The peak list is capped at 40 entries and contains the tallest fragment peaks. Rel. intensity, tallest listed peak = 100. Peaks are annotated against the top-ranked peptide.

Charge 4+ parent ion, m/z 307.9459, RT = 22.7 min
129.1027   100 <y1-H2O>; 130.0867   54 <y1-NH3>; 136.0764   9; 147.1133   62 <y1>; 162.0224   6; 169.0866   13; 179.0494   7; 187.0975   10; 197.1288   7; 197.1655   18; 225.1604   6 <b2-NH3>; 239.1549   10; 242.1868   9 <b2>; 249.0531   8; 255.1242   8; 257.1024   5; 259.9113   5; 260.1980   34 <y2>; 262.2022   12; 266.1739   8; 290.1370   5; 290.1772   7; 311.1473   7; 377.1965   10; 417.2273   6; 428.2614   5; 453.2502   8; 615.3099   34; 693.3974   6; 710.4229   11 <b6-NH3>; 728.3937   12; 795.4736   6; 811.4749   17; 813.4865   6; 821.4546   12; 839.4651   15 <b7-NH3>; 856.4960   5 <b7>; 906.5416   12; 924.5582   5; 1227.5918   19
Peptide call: KIKDKNEILK, 90%
Modifications: none | Elemental formula: C55H101N15O16 | Calculated mass: 1227.7551 Da | Mass error: -0.5 ppm | Share of listed intensity explained: 50% | Protein: Uveal autoantigen with coiled-coil domains and ankyrin repeats (UACA, Q9BZF9) | Protein's organism: Homo sapiens | Neutral mass: 1227.754 Da | Residues whose order the peaks leave open: K1-I2, K3-E7

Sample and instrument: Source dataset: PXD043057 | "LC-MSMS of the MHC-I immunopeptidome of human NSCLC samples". Species: Homo sapiens. Conditions of this sample: material: lung tumor tissue; clinical group: non-small cell lung carcinoma; extract: MHC class I immunoprecipitation (W6/32), eluted peptides. The peptides were measured without protease digestion. Acquired on orbitrap.